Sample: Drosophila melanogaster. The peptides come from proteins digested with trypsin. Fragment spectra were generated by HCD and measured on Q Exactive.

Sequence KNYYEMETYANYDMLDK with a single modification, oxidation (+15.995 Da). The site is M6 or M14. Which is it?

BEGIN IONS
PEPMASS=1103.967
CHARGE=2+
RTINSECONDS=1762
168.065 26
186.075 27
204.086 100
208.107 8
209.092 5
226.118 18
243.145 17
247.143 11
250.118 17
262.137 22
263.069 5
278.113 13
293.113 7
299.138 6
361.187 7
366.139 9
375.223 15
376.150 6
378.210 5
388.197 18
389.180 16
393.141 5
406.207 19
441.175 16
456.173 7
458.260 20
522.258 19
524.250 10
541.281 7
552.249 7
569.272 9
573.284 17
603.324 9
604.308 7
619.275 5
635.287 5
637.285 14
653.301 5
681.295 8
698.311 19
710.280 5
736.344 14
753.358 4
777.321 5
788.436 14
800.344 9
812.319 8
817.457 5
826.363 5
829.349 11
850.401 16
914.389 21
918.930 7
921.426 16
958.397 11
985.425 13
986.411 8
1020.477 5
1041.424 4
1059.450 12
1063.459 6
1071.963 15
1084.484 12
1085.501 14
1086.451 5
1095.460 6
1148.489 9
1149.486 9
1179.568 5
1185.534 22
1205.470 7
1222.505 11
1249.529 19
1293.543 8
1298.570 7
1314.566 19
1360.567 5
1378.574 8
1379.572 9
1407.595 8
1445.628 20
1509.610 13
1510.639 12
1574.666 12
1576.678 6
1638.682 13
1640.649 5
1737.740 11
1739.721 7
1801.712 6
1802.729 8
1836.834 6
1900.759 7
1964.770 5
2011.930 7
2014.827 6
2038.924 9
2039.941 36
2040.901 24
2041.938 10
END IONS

M14 carries the modification: KNYYEMETYANYDM[Oxidation]LDK. Ion evidence (y4 at 522.258, y7 at 914.389 and y10 at 1249.529) fits M14, not M6.

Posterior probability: 0.99
Ion assignments: 226.12 (b2-NH3); 243.15 (b2); 262.14 (y2); 375.22 (y3); 376.15 (int. DM[Oxidation]L); 378.21 (a3); 388.20 (b3-H2O); 389.18 (b3-NH3); 393.14 (int. NYD); 406.21 (b3); 441.18 (int. NYY); 456.17 (int. YYE); 458.26 (y4-CH4SO); 522.26 (y4); 552.25 (b4-NH3); 569.27 (b4); 573.28 (y5-CH4SO); 619.28 (y5-H2O); 637.29 (y5); 681.30 (b5-NH3); 698.31 (b5); 736.34 (y6-CH4SO); 777.32 (b12-NH3^2+); 800.34 (y6); 812.32 (b6-NH3); 829.35 (b6); 914.39 (y7); 921.43 (y8-CH4SO); 958.40 (b7); 985.43 (y8); 1041.42 (b8-H2O); 1059.45 (b8); 1071.96 (precursor-CH4SO^2+); 1084.48 (y9-CH4SO); 1095.46 (precursor-NH3^2+); 1148.49 (y9); 1149.49 (y9 isotope); 1185.53 (y10-CH4SO); 1205.47 (b9-NH3); 1222.51 (b9); 1249.53 (y10); 1293.54 (b10); 1360.57 (y11-H2O); 1378.57 (y11); 1379.57 (y11 isotope); 1407.60 (b11); 1445.63 (y12-CH4SO); 1509.61 (y12); 1574.67 (y13-CH4SO); 1638.68 (y13); 1801.71 (y14); 1802.73 (y14 isotope); 1964.77 (y15); 2014.83 (y16-CH4SO)